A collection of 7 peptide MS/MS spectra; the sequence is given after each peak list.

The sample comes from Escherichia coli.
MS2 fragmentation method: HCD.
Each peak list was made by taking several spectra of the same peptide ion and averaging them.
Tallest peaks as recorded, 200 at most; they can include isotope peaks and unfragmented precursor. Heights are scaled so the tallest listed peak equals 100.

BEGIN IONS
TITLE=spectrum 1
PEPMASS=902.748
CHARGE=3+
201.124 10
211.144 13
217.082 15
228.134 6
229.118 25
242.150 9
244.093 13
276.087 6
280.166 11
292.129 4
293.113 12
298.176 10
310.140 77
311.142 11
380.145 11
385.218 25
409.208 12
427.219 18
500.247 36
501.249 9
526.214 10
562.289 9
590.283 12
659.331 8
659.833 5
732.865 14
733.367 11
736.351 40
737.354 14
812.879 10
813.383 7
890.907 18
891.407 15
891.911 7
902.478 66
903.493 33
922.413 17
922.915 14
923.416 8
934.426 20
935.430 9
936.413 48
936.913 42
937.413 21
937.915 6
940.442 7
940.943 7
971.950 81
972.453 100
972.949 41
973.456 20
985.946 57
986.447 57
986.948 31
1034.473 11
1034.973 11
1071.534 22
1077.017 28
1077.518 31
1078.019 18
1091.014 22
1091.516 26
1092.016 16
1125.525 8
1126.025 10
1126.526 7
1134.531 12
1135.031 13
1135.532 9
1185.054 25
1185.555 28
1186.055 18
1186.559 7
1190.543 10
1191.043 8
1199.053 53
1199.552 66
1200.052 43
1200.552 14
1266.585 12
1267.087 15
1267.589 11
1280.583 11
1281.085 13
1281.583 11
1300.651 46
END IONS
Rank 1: RLDDVYGDRNLFC[Carbamidomethyl]SC[Carbamidomethyl]VPISEYQ
Certainty: 0.99
Elemental formula: C116H176N32O39S2
Share of listed intensity explained: 59%
Stretches of unproven order: R1-D3, V5-D8, R9-L11, S14-C15
Labelled peaks:
mz,ion
310.14,y2
526.21,y4
736.35,y6
385.22,b3
500.25,b4
934.43,b8
659.33,b11++
732.87,b12++
812.88,b13++
936.41,b15++
985.95,b16++
1034.47,b17++
1091.01,b18++
1134.53,b19++
1199.05,b20++
1280.58,b21++
292.13,y2-H2O
293.11,y2-NH3
1125.53,b19-H2O++
1190.54,b20-NH3++
201.12,IS internal
211.14,PI internal
217.08,SE internal
228.13,NL internal
229.12,LD internal
280.17,PIS-H2O internal
298.18,PIS internal
380.15,SEY internal
427.22,PISE internal
590.28,PISEY internal
311.14,y2 M+1
501.25,b4 M+1
659.83,b11++ M+1
733.37,b12++ M+1
737.35,y6 M+1
813.38,b13++ M+1
935.43,b8 M+1
936.91,b15++ M+1
937.41,b15++ M+2
937.92,b15++ M+3
986.45,b16++ M+1
986.95,b16++ M+2
1034.97,b17++ M+1
1091.52,b18++ M+1
1092.02,b18++ M+2
1126.03,b19-H2O++ M+1
1126.53,b19-H2O++ M+2
1135.03,b19++ M+1
1135.53,b19++ M+2
1191.04,b20-NH3++ M+1
1199.55,b20++ M+1
1200.05,b20++ M+2
1200.55,b20++ M+3
1281.09,b21++ M+1
1281.58,b21++ M+2

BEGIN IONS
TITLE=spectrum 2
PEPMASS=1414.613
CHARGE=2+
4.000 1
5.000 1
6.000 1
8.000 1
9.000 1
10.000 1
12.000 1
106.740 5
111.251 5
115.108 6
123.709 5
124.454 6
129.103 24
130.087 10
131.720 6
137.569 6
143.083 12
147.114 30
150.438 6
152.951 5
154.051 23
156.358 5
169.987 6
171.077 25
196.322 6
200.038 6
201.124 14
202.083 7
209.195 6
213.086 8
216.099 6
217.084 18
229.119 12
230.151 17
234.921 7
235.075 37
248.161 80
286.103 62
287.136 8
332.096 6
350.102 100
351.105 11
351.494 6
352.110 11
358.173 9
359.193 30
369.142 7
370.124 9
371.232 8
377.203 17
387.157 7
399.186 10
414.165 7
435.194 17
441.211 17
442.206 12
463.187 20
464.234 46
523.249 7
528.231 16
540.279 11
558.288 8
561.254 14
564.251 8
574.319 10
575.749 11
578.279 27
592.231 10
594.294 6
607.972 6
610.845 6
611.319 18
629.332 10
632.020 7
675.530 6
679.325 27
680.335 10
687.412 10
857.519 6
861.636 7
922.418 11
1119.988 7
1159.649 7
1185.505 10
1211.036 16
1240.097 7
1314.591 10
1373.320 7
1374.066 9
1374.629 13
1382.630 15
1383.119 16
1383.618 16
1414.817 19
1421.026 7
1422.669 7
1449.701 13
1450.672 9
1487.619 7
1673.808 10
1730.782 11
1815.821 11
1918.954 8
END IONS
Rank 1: SM[Oxidation]DLEQEC[Carbamidomethyl]EQLREELNETNSETK
Certainty: 0.99
Elemental formula: C111H182N32O50S2
Share of listed intensity explained: 61%
Stretches of unproven order: S1-M2, Q6-L11, R12-L15, N16-E17
Labelled peaks:
mz,ion
147.11,y1
248.16,y2
377.20,y3
464.23,y4
578.28,y5
679.33,y6
922.42,y8
1449.70,y12
235.08,b2
350.10,b3
463.19,b4
592.23,b5
129.10,y1-H2O
130.09,y1-NH3
230.15,y2-H2O
359.19,y3-H2O
561.25,y5-NH3
1673.81,y14-NH3
171.08,b2-CH4SO
286.10,b3-CH4SO
332.10,b3-H2O
399.19,b4-CH4SO
528.23,b5-CH4SO
435.19,a4
1382.63,precursor-CH4SO++
201.12,DL-CO internal
202.08,NS internal
216.10,TN internal
217.08,SE internal
229.12,DL internal
369.14,EQE-H2O internal
387.16,EQE internal
351.11,b3 M+1
680.34,y6 M+1
1383.12,precursor-CH4SO++ M+1
1383.62,precursor-CH4SO++ M+2

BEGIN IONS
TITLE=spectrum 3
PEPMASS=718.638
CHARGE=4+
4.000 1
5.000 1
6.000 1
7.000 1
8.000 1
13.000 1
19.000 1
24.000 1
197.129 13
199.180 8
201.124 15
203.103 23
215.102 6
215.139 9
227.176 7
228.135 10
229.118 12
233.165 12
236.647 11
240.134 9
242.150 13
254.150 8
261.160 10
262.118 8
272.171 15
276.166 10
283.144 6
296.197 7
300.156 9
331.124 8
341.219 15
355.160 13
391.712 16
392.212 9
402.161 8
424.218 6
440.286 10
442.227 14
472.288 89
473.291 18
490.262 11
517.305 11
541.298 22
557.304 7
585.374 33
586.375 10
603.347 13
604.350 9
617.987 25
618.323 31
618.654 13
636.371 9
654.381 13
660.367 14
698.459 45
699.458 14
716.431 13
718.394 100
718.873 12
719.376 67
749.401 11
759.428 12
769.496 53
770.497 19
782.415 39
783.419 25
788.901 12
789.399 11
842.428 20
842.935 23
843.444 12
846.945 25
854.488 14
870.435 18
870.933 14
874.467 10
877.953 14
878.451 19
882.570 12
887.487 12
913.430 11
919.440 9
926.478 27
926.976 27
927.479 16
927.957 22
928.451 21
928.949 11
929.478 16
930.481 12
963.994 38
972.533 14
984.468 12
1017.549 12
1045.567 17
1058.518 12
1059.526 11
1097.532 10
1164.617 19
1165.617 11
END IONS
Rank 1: SGSPLVIGLGM[Oxidation]GENFIASDQLALLPVTR
Certainty: 0.90
Elemental formula: C127H211N33O40S
Share of listed intensity explained: 26%
Stretches of unproven order: S1-L5, G8-Q20, P25-V26, T27-R28
Labelled peaks:
mz,ion
276.17,y2
472.29,y4
236.65,y4++
585.37,y5
698.46,y6
769.50,y7
882.57,y8
442.23,b5
541.30,b6
654.38,b7
228.14,y4-NH3++
341.22,y6-NH3++
424.22,b5-H2O
636.37,b7-H2O
331.12,SDQ internal
402.16,ASDQ internal
473.29,y4 M+1
586.38,y5 M+1
699.46,y6 M+1
770.50,y7 M+1

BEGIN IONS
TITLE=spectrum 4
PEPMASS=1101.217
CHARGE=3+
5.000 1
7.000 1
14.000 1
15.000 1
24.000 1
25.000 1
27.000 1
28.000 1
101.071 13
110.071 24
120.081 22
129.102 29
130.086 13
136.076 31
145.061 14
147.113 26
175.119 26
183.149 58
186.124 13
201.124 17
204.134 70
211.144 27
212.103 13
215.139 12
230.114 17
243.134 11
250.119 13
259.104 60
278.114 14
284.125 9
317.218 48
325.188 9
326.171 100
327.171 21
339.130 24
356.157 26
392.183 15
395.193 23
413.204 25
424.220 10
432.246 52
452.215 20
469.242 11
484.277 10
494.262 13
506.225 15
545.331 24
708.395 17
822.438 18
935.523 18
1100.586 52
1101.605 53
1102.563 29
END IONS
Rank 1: SGNPLDSVTQM[Oxidation]GAQVSHGQLETILNYIDIGK
Certainty: 0.90
Elemental formula: C141H229N39O50S
Share of listed intensity explained: 79%
Stretches of unproven order: S1-G2, D6-I23
Labelled peaks:
mz,ion
147.11,y1
204.13,y2
317.22,y3
432.25,y4
545.33,y5
708.40,y6
822.44,y7
935.52,y8
145.06,b2
259.10,b3
356.16,b4
469.24,b5
129.10,y1-H2O
130.09,y1-NH3
186.12,y2-H2O
339.13,b4-NH3
452.22,b5-NH3
183.15,PL-CO internal
201.12,VT internal
211.14,PL internal
212.10,NP internal
215.14,TI internal
230.11,TQ internal
243.13,LE internal
250.12,NY-CO internal
278.11,NY internal
325.19,NPL internal
326.17,PLD internal
392.18,YID internal
413.20,PLDS internal
506.23,NYID internal
101.07,Imm-Q
110.07,Imm-H
136.08,Imm-Y
327.17,PLD internal M+1

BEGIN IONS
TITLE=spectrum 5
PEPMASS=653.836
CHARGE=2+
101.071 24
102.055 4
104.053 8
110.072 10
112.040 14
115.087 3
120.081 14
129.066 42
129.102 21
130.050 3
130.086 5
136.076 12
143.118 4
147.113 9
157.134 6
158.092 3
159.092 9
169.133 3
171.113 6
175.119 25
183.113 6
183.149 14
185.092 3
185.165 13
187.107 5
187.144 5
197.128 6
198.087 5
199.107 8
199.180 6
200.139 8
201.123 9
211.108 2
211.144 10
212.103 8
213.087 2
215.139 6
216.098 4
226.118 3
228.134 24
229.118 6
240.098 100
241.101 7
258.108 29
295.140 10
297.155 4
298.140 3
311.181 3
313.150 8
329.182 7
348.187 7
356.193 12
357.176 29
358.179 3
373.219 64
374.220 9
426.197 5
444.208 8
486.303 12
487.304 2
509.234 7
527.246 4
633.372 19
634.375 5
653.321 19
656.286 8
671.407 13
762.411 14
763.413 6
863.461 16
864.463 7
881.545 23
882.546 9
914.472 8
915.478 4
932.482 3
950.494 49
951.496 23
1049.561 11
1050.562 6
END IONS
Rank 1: [Acetyl]-SQVSTEFIPTR
Certainty: 0.99
Elemental formula: C57H91N15O20
Share of listed intensity explained: 63%
Stretches of unproven order: P9-T10
Labelled peaks:
mz,ion
175.12,y1
373.22,y3
486.30,y4
633.37,y5
762.41,y6
863.46,y7
950.49,y8
1049.56,y9
130.05,b1
258.11,b2
357.18,b3
444.21,b4
158.09,y1-NH3
356.19,y3-NH3
932.48,y8-H2O
240.10,b2-H2O
426.20,b4-H2O
527.25,b5-H2O
656.29,b6-H2O
102.06,a1
329.18,a3
171.11,PT-CO internal
183.15,IP-CO internal
187.11,VS internal
199.11,PT internal
200.14,QV-CO internal
211.14,IP internal
228.13,QV internal
101.07,Imm-Q
120.08,Imm-F
241.10,b2-H2O M+1
358.18,b3 M+1
374.22,y3 M+1
487.30,y4 M+1
634.38,y5 M+1
763.41,y6 M+1
864.46,y7 M+1
951.50,y8 M+1
1050.56,y9 M+1

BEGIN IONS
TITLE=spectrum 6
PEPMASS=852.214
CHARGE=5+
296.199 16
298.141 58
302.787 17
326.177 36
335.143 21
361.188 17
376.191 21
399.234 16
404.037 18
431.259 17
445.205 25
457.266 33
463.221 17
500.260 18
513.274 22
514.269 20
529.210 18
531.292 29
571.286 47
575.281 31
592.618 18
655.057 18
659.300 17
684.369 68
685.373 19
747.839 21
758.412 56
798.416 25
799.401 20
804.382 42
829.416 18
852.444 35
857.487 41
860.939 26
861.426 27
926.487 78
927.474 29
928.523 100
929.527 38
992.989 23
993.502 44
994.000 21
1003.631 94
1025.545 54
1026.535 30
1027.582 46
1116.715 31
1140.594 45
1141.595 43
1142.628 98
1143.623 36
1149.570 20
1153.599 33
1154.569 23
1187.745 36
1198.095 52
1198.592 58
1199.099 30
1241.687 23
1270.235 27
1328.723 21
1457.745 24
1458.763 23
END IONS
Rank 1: RIEDGINQVQC[Carbamidomethyl]SVAEYPEAITYLLEQYDRVEAEEAR
Certainty: 0.90
Elemental formula: C183H286N50O65S
Share of listed intensity explained: 41%
Stretches of unproven order: R1-E3, C11-Y16, E18-I20, T21-Y22, E25-E31, A32-R36
Labelled peaks:
mz,ion
575.28,y5
747.84,y12++
804.38,y13++
860.94,y14++
992.99,y16++
1149.57,y19++
1198.10,y20++
399.23,b3
514.27,b4
571.29,b5
684.37,b6
798.42,b7
926.49,b8
1025.55,b9
513.27,b9++
1153.60,b10
298.14,PEA internal
463.22,VAEY internal
685.37,b6 M+1
861.43,y14++ M+1
993.50,y16++ M+1
994.00,y16++ M+2
1026.54,b9 M+1
1198.59,y20++ M+1
1199.10,y20++ M+2

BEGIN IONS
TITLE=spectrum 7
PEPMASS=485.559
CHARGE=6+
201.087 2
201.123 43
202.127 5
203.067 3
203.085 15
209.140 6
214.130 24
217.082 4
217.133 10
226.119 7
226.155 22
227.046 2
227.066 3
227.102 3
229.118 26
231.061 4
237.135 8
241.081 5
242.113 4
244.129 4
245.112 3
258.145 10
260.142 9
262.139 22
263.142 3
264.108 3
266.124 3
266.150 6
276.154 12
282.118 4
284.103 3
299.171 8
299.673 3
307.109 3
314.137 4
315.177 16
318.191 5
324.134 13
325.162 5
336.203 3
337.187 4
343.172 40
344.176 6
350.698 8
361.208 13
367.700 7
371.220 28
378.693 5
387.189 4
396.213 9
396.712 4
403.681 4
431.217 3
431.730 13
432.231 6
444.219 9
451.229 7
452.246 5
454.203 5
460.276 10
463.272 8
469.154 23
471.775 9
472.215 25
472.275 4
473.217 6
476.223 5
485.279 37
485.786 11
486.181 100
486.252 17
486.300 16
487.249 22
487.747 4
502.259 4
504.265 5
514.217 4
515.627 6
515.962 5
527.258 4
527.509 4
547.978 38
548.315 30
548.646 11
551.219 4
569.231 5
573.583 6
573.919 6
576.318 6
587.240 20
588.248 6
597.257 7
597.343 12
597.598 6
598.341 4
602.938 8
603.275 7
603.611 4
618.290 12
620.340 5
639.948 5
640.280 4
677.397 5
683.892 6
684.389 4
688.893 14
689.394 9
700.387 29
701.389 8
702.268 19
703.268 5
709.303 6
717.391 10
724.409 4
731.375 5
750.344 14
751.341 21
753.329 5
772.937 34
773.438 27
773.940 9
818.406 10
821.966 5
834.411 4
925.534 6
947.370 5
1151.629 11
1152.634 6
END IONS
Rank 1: RGEEDDTSGHYLRDSAQEAGHHVVDK
Certainty: 0.99
Elemental formula: C119H182N40O46
Share of listed intensity explained: 28%
Stretches of unproven order: R1-G2, T7-G9, H10-S15, D25-K26
Labelled peaks:
mz,ion
262.14,y2
361.21,y3
460.28,y4
299.17,y5++
367.70,y6++
396.21,y7++
431.73,y8++
214.13,b2
343.17,b3
472.22,b4
587.24,b5
702.27,b6
947.37,b9
573.58,b15+++
597.26,b16+++
639.95,b17+++
244.13,y2-H2O
245.11,y2-NH3
487.25,y9-H2O++
325.16,b3-H2O
569.23,b5-H2O
315.18,a3
444.22,a4
264.11,SGH-H2O internal
266.12,AGH internal
282.12,SGH internal
336.20,HVV internal
431.22,GHHV internal
451.23,HVVD internal
263.14,y2 M+1
299.67,y5++ M+1
344.18,b3 M+1
396.71,y7++ M+1
432.23,y8++ M+1
473.22,b4 M+1
487.75,y9-H2O++ M+1
573.92,b15+++ M+1
588.25,b5 M+1
597.60,b16+++ M+1
640.28,b17+++ M+1
703.27,b6 M+1